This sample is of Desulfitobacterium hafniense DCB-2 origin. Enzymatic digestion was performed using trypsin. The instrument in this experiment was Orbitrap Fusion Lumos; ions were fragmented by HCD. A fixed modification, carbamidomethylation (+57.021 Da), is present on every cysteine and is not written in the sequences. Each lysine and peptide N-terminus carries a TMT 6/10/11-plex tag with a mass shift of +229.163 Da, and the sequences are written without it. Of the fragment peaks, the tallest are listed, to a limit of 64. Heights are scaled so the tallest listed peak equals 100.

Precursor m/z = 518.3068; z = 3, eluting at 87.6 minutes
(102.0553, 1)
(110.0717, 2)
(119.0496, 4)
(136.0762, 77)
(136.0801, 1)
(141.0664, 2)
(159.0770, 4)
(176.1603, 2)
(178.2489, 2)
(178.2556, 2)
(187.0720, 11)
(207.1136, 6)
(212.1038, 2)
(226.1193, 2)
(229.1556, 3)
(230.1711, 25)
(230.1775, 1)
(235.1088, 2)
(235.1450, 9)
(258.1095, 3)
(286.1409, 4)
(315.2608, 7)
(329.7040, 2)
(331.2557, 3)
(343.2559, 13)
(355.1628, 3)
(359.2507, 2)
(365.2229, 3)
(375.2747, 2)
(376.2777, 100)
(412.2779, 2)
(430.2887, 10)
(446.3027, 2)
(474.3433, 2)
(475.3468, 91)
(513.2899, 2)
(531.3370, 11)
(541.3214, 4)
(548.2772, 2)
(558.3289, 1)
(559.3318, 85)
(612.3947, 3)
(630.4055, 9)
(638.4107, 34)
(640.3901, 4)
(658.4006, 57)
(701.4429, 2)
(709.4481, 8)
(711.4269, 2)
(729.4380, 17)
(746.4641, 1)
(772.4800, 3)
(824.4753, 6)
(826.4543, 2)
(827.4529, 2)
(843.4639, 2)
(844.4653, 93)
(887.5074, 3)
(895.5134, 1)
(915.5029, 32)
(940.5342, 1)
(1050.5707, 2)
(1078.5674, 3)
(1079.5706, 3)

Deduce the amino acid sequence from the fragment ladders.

The precursor sits at m/z 518.3068 with charge 3+, so the neutral mass is 1551.899 Da.

y ladder, read from the C-terminal end, beginning with water plus a proton (19.018):
y1 376.2777: +357.2599 = K(+229.16)
y2 475.3468: +99.0691 = V
y3 638.4107: +163.0639 = Y
y4 709.4481: +71.0374 = A
y5 824.4753: +115.0272 = D
y6 895.5134: +71.0381 = A
Final y -> MH+: 657.39 = a gap of unknown composition

b ladder from the N-terminus, baseline proton = 1.007:
b1 343.2559: +342.2486 = L/I with the terminal +229.16
b2 430.2887: +87.0328 = S
b3 559.3318: +129.0431 = E
b4 658.4006: +99.0688 = V
b5 729.4380: +71.0374 = A
b6 844.4653: +115.0273 = D
b7 915.5029: +71.0376 = A
b8 1078.5674: +163.0645 = Y
MH+ - H2O - last b ion: 456.33 = a gap consistent with K(+229.16) + V

Result: ISEVADAYVK, 1551.891 Da (calculated). Telling L from I takes more than these masses.

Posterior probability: 99%
Annotated peaks:
y1: 376.2777
b6: 844.4653
y2: 475.3468
b3: 559.3318
immonium Y: 136.0762
b4: 658.4006
y3: 638.4107
b7: 915.5029
cleaved tag: 230.1711
b5: 729.4380
b1: 343.2559
a3: 531.3370
int. AD: 187.0720
b2: 430.2887
a4: 630.4055
y4: 709.4481
a1: 315.2608
y5: 824.4753
int. AY-CO: 207.1136
int. AD-CO: 159.0770
b4-H2O: 640.3901
int. VAD: 286.1409
b3-H2O: 541.3214
a7: 887.5074
b8 isotope: 1079.5706
b8: 1078.5674
int. ADA: 258.1095
b2-H2O: 412.2779
int. AY: 235.1088
y1-NH3: 359.2507
b6-H2O: 826.4543
a5: 701.4429
a8: 1050.5707
b5-H2O: 711.4269
immonium E: 102.0553
y6: 895.5134